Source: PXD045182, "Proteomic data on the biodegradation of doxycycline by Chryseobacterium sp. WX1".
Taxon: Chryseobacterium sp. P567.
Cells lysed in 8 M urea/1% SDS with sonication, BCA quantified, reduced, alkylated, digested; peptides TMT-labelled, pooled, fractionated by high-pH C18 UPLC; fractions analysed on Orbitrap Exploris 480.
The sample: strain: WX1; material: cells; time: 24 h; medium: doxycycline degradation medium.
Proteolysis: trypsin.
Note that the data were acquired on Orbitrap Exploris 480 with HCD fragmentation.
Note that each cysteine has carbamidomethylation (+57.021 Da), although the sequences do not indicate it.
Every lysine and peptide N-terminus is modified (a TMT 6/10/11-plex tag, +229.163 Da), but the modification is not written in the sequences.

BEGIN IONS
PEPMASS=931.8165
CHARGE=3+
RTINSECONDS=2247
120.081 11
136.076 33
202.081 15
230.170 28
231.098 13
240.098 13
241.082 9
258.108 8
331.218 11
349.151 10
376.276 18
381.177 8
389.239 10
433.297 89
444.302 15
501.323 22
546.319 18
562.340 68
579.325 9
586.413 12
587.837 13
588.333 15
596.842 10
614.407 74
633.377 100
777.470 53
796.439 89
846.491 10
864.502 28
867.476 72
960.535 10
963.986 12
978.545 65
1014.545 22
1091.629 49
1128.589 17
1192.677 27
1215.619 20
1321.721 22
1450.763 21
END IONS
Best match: TIGIYSNLTEEQSNFAYAEGK (prob. 99%)
Modifications: only the fixed ones
Chemical formula: C119[13C]8H195N27[15N]2O41
Theoretical neutral mass: 2792.4274 Da
Explained intensity: 91%
Backbone bonds with an ion: 20 of 20
Protein: DinB family protein (EU348_04460, A0A411DJL6)
Observed mass: 2792.428 Da
Labelled peaks:
imm(F): 120.081
imm(Y): 136.076
internal-SN: 202.081
tag ion: 230.170
internal-TE: 231.098
internal-EQ-H2O: 240.098
internal-EQ: 258.108
b(1)+: 331.218
internal-SNF: 349.151
y(1)+: 376.276
y(2)+: 433.297
b(2)+: 444.302
b(3)+: 501.323
y(3)+: 562.340
a(4)+: 586.413
b(4)+: 614.407
y(4)+: 633.377
b(5)+: 777.470
y(5)+: 796.439
b(6)-H2O+: 846.491
b(6)+: 864.502
y(6)+: 867.476
b(7)-H2O+: 960.535
b(7)+: 978.545
y(7)+: 1014.545
b(8)+: 1091.629
y(8)+: 1128.589
b(9)+: 1192.677
y(9)+: 1215.619
b(10)+: 1321.721
b(11)+: 1450.763